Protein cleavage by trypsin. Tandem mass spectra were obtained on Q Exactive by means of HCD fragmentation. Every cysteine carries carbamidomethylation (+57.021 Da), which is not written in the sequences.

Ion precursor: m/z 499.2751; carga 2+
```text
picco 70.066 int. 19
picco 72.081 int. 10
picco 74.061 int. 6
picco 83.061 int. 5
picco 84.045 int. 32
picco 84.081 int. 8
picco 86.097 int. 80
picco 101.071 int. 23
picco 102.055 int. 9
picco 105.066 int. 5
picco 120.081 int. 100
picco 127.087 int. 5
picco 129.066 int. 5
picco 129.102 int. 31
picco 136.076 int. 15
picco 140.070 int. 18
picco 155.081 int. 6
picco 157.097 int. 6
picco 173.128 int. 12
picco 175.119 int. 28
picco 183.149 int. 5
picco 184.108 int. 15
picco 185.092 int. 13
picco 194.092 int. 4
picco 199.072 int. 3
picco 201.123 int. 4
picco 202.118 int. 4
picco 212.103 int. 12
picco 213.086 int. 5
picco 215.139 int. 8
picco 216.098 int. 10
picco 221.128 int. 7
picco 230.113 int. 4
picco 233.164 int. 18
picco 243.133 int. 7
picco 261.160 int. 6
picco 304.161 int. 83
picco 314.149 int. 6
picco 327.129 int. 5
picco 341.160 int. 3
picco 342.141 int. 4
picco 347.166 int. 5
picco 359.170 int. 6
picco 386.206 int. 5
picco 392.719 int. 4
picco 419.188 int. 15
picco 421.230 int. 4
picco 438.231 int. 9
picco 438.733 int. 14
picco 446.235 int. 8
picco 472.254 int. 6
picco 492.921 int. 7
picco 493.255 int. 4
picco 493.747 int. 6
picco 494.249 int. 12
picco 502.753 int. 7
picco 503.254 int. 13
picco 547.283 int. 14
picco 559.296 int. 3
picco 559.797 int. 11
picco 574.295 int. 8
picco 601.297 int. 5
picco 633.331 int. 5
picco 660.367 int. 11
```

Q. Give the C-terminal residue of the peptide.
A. R, arginine.

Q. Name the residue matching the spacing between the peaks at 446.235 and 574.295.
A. Taking the difference yields 128.060, in agreement with glutamine (Q), residue mass 128.059.

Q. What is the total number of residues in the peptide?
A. The peptide is 10 residues long.

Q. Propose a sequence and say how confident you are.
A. GVGPLQVGDR, probability 99%

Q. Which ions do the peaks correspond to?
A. 70.066 imm P, 72.081 imm V, 84.045 imm Q-NH3, 86.097 imm L/I, 101.071 imm Q, 129.102 a2, 157.097 b2, 175.119 y1, 347.166 y3, 392.719 y7++, 421.230 y8++, 446.235 y4, 574.295 y5

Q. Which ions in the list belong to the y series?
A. y1, y3, y4, y5, y7 and y8.

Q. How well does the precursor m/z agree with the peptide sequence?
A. Calc. m/z 499.2749, error +0.4 ppm.

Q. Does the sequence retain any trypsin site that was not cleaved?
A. Missed sites: 0.

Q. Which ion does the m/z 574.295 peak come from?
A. What appears at m/z 574.295 is y5, namely the last 5 residues (QVGDR), charge 1+.